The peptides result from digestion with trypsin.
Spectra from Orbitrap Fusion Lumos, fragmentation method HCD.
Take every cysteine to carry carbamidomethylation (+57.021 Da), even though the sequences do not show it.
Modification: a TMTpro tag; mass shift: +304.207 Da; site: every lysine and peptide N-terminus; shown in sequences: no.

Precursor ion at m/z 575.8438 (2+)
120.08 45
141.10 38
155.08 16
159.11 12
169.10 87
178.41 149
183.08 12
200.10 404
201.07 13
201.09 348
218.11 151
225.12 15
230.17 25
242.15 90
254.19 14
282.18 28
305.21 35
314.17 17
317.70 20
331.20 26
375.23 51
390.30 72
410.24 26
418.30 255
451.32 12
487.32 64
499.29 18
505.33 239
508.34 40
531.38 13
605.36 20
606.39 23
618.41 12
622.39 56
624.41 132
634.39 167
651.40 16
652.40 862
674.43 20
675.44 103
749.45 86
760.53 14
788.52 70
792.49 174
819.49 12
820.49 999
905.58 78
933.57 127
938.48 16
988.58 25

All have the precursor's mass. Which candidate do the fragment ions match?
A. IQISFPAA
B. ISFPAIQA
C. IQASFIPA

Option B: ISFPAIQA.

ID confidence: confident
Peaks accounted for:
218.11 → y2
331.20 → y3
499.29 → y5
418.30 → b1
505.33 → b2
652.40 → b3
749.45 → b4
820.49 → b5
933.57 → b6
200.10 → y2-H2O
201.09 → y2-NH3
314.17 → y3-NH3
487.32 → b2-H2O
634.39 → b3-H2O
390.30 → a1
624.41 → a3
792.49 → a5
905.58 → a6
141.10 → int PA-CO
169.10 → int PA
242.15 → int IQ
282.18 → int PAI
410.24 → int PAIQ
120.08 → F immonium
305.21 → cleaved tag